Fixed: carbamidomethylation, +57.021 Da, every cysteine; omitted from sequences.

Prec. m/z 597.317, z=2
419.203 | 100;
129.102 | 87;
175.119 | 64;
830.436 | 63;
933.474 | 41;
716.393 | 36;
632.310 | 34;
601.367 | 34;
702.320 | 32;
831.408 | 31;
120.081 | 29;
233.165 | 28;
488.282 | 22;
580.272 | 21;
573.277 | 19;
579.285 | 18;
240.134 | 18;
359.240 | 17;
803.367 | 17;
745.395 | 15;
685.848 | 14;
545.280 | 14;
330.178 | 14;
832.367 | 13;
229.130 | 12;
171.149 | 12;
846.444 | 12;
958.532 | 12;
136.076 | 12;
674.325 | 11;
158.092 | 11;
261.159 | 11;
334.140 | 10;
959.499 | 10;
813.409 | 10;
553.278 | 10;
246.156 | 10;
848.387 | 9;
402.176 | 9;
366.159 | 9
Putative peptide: LFSTLSGGQQR
Confidence in the match: 65%
Other possibilities: IFSTLSGGQQR, probability 30%
Neutral mass: 1192.619 Da
Peak labels (first sequence):
120.081	immonium F
158.092	y1-NH3
175.119	y1
233.165	a2
261.159	b2
330.178	b3-H2O
545.280	y5
632.310	y6
745.395	y7
846.444	y8
933.474	y9

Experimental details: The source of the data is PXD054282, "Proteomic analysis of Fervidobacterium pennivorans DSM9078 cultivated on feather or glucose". Sample from Fervidobacterium pennivorans DSM 9078. Experimental condition: strain: DSM 9078; genome: CP003260. Protein digestion was performed with trypsin. These spectra were measured on Orbitrap Exploris 480.